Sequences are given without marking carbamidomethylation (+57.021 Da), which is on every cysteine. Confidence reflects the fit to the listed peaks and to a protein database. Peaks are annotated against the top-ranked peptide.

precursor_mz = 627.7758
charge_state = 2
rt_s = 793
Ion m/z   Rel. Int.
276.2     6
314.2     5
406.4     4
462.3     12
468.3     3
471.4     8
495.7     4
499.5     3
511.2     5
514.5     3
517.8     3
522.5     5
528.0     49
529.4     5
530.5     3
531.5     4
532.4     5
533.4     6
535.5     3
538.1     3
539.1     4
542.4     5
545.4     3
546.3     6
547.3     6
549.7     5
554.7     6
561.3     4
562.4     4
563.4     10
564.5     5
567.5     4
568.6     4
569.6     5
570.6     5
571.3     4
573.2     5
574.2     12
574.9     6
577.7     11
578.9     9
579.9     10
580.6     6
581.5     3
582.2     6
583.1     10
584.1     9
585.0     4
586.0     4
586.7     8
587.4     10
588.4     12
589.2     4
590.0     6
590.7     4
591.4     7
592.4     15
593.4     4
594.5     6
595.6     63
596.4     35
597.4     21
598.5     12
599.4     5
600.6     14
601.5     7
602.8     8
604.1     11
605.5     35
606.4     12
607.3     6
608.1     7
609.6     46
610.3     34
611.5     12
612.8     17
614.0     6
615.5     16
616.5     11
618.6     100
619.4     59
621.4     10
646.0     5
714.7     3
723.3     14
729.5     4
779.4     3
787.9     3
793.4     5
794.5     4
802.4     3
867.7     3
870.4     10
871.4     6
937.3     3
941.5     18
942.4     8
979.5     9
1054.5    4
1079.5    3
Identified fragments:
276.2 → y2
462.3 → y4
609.6 → y5
723.3 → y6
870.4 → y7
941.5 → y8
1054.5 → y9
528.0 → y9 2+
314.2 → b3
532.4 → b5
793.4 → b7
979.5 → b9
592.4 → y10 2+ or y5-NH3
618.6 → precursor-H2O 2+
871.4 → y7 isotope
942.4 → y8 isotope
Peptide candidates: {"AEIAM(+15.99)NM(+15.99)GETR": "99%"}
Modifications: oxidation on M5 and oxidation on M7 | Chemical formula: C48H83N15O20S2 | Mass error: -0.8 ppm | Share of listed intensity explained: 30% | Cleavages seen: 7 of 10 | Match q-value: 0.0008 | Residues the ladder does not order: A1-E2, G8-E9, T10-R11

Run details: The sample: run type: standard; material: synthetic tryptic peptide pool. Fragmentation by CID; spectra measured on Orbitrap Fusion ETD. Low-resolution MS/MS; allow 0.5 m/z on fragment masses. Sample: chemically synthesised peptides.